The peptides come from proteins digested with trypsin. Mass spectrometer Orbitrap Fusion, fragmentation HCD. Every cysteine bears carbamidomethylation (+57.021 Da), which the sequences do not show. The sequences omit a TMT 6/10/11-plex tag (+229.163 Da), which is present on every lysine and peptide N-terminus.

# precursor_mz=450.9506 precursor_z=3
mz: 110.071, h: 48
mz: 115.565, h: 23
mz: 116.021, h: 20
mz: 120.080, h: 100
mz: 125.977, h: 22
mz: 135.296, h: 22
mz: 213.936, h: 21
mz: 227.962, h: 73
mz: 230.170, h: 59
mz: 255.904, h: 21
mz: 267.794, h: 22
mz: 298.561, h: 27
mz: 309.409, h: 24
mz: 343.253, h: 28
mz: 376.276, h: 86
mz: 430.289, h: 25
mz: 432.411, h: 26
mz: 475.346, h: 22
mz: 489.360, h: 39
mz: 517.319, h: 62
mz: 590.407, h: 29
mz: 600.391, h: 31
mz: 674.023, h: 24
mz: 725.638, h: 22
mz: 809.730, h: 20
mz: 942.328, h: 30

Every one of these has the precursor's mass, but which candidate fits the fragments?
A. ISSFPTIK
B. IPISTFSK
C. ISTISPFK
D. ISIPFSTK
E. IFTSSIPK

A. Tally of matched b and y ions: 6 for A, 2 for B, 3 for C, 3 for D and 2 for E.

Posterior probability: 0.99
Ions assigned:
imm. F	120.08
tag ion	230.17
b1	343.25
y1	376.28
b2	430.29
y2	489.36
b3	517.32
y3	590.41